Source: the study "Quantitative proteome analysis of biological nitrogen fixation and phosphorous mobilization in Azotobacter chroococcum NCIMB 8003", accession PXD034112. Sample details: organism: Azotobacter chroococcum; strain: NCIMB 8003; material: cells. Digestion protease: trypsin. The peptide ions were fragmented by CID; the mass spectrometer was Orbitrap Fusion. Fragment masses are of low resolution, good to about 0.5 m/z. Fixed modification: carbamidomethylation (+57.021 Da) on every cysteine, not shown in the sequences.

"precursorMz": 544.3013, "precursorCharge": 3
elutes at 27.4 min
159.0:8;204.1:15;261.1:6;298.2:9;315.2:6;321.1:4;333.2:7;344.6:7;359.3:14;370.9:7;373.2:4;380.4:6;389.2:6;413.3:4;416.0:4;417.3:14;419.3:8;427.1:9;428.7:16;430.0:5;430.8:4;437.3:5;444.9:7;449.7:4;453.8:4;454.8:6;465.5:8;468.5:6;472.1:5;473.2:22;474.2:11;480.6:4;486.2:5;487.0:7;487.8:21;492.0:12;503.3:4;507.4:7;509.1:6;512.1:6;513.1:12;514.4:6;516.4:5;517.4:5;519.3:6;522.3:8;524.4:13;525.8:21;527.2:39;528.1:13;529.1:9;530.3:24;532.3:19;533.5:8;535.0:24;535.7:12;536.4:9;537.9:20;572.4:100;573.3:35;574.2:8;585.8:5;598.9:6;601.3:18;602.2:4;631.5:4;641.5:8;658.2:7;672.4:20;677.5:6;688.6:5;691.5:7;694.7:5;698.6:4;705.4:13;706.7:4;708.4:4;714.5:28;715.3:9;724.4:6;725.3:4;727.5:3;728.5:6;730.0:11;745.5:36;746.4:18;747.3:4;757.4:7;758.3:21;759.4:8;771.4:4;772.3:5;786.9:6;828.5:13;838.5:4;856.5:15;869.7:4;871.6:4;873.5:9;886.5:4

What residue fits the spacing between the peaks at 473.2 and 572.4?
Spacing 99.2 -> valine (V), residue mass 99.1.

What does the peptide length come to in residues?
The peptide has 15 residues.

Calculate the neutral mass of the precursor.
Applying (m/z − 1.00728) × 3 yields 1629.882 Da.

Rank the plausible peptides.
  RTGSAVWQGNLKEGK (confidence 0.99)

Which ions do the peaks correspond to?
m/z 572.4: b6
m/z 745.5: y7
m/z 573.3: b6 iso1
m/z 714.5: b13²⁺
m/z 530.3: y9²⁺
m/z 473.2: b5
m/z 758.3: b7
m/z 746.4: y7 iso1
m/z 856.5: y8-NH3
m/z 204.1: y2
m/z 705.4: b13-H2O²⁺
m/z 298.2: b3-NH3
m/z 873.5: y8
m/z 159.0: immonium W
m/z 759.4: b7 iso1
m/z 333.2: y3
m/z 315.2: b3
m/z 585.8: b11²⁺

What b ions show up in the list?
b3, b5, b6, b7, b11 and b13.

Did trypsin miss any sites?
2 left uncut: after R1 and K12.